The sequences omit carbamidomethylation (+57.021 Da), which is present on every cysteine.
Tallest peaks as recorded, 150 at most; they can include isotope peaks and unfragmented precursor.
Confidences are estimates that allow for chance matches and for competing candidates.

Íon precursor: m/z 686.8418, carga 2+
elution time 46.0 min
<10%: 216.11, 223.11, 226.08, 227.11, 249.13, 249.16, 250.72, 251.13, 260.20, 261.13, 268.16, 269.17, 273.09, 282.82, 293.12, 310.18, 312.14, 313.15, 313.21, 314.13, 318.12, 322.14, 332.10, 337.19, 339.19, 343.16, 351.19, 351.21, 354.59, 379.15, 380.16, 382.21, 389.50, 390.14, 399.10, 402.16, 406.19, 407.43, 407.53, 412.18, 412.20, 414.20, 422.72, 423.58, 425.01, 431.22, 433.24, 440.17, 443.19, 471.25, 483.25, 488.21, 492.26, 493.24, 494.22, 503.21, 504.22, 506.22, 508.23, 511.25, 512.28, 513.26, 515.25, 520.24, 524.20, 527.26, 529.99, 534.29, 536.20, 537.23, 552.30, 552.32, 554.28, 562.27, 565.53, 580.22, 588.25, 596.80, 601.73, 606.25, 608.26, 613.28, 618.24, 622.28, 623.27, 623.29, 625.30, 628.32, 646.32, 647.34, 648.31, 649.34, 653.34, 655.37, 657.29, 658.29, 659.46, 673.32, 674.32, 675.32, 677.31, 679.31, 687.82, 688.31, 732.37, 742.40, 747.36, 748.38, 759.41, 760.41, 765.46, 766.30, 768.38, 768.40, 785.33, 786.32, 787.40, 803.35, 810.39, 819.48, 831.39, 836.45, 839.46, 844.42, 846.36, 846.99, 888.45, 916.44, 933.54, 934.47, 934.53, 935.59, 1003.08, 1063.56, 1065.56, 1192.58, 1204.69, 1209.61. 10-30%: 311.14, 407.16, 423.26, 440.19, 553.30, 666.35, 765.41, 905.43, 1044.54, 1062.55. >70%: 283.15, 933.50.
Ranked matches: no peptide assigned
Observed mass: 1371.669 Da

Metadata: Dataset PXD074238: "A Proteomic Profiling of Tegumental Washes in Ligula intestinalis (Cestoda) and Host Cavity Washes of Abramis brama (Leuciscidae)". Protease used: trypsin. The instrument used was timsTOF Pro.